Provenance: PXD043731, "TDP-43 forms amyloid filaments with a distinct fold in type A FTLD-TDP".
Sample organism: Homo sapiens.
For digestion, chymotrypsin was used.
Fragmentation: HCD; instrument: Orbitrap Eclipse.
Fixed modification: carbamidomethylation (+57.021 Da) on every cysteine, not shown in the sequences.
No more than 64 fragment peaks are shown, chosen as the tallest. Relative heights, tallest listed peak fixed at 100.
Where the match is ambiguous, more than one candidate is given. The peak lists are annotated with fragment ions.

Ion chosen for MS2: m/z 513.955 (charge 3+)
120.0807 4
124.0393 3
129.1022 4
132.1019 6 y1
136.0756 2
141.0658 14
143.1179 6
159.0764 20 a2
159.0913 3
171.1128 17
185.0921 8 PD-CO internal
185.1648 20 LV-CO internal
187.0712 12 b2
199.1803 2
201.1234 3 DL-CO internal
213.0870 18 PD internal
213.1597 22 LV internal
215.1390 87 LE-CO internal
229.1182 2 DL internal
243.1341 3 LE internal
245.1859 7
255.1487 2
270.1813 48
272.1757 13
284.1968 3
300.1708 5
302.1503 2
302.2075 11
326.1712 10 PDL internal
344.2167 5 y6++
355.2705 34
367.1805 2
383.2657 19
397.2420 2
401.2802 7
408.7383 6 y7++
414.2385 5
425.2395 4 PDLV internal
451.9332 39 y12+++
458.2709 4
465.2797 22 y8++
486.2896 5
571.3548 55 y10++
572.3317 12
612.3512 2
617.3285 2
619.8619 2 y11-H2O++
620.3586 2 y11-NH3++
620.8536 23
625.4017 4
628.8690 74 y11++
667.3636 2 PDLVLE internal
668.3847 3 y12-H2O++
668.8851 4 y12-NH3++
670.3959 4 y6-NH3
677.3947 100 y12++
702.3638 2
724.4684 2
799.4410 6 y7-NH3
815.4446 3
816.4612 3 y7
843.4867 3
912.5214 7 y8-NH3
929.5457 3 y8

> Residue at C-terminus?
Leucine or isoleucine [L/I].

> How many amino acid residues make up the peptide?
A total of 14 residues.

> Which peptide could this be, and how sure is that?
GEPDLVLEVSGRRL [0.99]